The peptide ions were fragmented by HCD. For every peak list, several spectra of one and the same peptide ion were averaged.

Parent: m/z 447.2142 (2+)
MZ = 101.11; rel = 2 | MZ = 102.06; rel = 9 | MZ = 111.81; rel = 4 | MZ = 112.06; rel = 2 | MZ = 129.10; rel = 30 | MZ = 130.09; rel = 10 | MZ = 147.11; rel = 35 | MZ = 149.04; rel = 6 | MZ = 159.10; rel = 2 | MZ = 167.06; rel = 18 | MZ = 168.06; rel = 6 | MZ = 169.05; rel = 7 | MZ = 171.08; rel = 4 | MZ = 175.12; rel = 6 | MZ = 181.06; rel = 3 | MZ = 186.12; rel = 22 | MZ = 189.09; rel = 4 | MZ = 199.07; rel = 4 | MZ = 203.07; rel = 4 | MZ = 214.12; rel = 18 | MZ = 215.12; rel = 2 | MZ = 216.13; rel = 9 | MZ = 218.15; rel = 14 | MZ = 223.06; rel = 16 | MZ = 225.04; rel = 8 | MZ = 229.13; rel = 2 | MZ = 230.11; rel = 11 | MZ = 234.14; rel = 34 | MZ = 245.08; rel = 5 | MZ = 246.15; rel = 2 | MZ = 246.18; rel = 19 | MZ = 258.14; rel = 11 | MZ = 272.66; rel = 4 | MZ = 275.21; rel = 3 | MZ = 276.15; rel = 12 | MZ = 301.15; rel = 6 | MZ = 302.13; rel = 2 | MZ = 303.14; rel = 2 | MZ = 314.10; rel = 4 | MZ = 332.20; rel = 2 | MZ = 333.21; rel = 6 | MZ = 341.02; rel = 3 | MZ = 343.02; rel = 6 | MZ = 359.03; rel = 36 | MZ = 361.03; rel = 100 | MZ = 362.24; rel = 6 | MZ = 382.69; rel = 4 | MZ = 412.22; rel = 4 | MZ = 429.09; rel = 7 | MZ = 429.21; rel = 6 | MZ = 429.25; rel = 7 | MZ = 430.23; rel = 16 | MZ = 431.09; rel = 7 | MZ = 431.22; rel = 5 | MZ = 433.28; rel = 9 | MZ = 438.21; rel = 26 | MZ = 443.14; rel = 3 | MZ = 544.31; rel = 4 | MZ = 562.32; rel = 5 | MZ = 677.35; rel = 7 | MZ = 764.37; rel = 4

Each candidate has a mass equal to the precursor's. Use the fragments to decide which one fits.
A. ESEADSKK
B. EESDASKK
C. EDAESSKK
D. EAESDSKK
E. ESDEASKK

The peptide is ESDEASKK (E).

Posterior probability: 99%
Peak identities: K immonium at 101.11, a1 at 102.06, y1-H2O at 129.10, y1-NH3 at 130.09, y1 at 147.11, a2 at 189.09, b2-H2O at 199.07, y5-H2O(2+) at 272.66, y2 at 275.21, b3-H2O at 314.10, y3 at 362.24, y7(2+) at 382.69, y4 at 433.28, parent-H2O(2+) at 438.21, b4-H2O at 443.14, y5-H2O at 544.31, y5 at 562.32, y6 at 677.35, y7 at 764.37